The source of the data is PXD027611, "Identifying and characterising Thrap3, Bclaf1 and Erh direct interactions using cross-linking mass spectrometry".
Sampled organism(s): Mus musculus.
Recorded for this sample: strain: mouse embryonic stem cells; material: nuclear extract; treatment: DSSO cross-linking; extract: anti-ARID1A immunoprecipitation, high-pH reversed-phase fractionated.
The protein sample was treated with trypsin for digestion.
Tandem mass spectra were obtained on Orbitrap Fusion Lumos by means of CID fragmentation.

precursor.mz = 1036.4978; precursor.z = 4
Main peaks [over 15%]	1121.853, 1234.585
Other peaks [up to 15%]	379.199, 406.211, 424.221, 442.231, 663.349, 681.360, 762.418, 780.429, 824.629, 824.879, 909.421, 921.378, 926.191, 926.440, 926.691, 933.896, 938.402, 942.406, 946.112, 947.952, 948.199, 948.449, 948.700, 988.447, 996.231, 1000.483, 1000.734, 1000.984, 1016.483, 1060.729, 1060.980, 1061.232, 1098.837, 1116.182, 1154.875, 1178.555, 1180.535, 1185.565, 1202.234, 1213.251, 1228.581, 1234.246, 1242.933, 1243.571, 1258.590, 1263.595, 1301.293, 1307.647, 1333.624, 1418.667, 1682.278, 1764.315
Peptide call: SGPLSPAAVPGNQMPPRPPSGQSDSIM[Oxidation]HPSMNQSSIAQDR [fairly high, 85%]; else SGPLSPAAVPGNQMPPRPPSGQSDSIMHPSM[Oxidation]NQSSIAQDR [very low, 5%]
Positional isomers that this scan does not fully resolve.
Mods: oxidation on M27; Calculated monoisotopic mass: 4141.9368 Da; From protein: AT-rich interactive domain-containing protein 1A (Arid1a, A2BH40); Protein positions: 712-751; Protein's organism: Mus musculus; Stretches of unproven order: S1-P3, P10-M14, P15-R17, P18-D24, S25-H28, P29-R40
Ion assignments, taking the likeliest candidate: 424.221 -> b5-H2O | 442.231 -> b5 | 663.349 -> b8-H2O | 681.360 -> b8 | 762.418 -> b9-H2O | 780.429 -> b9 | 909.421 -> y16++ | 946.112 -> y26+++ | 1000.483 -> y9-H2O | 1121.853 -> y31+++ | 1154.875 -> y32+++ | 1178.555 -> y33+++ | 1202.234 -> y34+++ | 1234.585 -> y35+++ | 1243.571 -> y23++ | 1263.595 -> y36+++ | 1301.293 -> y37+++ | 1307.647 -> b14 | 1333.624 -> y12 | 1418.667 -> y26++ | 1682.278 -> y31++